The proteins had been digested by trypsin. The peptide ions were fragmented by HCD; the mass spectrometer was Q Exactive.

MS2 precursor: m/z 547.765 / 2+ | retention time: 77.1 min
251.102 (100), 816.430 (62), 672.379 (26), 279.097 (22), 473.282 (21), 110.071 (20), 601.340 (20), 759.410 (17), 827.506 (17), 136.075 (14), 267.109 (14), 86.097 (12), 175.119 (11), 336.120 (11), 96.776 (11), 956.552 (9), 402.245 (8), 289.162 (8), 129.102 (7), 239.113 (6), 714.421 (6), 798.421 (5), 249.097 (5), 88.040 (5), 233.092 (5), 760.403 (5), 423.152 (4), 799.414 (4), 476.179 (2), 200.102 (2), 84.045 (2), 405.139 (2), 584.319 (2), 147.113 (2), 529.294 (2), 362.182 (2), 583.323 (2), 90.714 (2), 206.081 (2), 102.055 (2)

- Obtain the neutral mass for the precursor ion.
  That works out to 1093.515 Da: (m/z − 1.00728) × 2.

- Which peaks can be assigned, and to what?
  y1 = 175.119 | y2 = 289.162 | y3 = 402.245 | y4 = 473.282 | y5 = 601.340 | y6 = 672.379 | y7 = 759.410 | y8 = 816.430 | b2 = 279.097 | b3 = 336.120 | b4 = 423.152 | y5-NH3 = 584.319 | y8-H2O = 798.421 | b4-H2O = 405.139 | b5-H2O = 476.179 | a1 = 88.040 | a2 = 251.102 | internal AQ = 200.102 | Imm-Q-NH3 = 84.045 | Imm-L/I = 86.097 | Imm-Y = 136.075

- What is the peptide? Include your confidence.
  DYGSAQALNR
Estimated confidence: confident, 99%
Other candidates: nothing close

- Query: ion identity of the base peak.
  It is a2 at m/z 251.102: the first 2 residues (DY), charge 1+, minus CO.